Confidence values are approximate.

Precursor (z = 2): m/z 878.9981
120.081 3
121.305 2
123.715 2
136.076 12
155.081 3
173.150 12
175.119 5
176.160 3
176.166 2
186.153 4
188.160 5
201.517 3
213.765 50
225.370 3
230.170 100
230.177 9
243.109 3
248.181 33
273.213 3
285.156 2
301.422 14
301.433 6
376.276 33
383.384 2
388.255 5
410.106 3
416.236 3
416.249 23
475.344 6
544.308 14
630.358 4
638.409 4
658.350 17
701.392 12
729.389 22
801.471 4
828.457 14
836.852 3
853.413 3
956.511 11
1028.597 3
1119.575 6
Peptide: [TMT6plex]-WQNAVQYYVK[TMT6plex] (confidence 99%)
Modified residues: a TMT 6/10/11-plex tag on the N-terminus and a TMT 6/10/11-plex tag on K10 | Calculated mass: 1755.9714 Da | Intensity explained: 62% | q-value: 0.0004 | From protein: WD repeat-containing protein 35 (Wdr35, Q8BND3) | Location: 816-825 | Species: Mus musculus | Precursor neutral mass: 1755.982 Da | Order taken from the database: none
What each peak is:
136.076: immonium Y
230.170: cleaved tag
285.156: int NAV
376.276: y1
388.255: a1
416.249: b1
475.344: y2
544.308: b2
630.358: a3
638.409: y3
658.350: b3
701.392: a4
729.389: b4
801.471: y4
828.457: b5
956.511: b6
1028.597: y6
1119.575: b7

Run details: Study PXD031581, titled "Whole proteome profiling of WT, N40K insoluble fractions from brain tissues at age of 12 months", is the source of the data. Taxonomy: Mus musculus. The sample: run type: fraction series; material: hippocampus; time: 12 months of age; extract: RIPA-insoluble fraction (8 M urea, 2% SDS); tmt mix: wild type and N40K transgenic; fraction: 29. The digest was prepared with trypsin. Instrument: Q Exactive HF (fragmentation by HCD).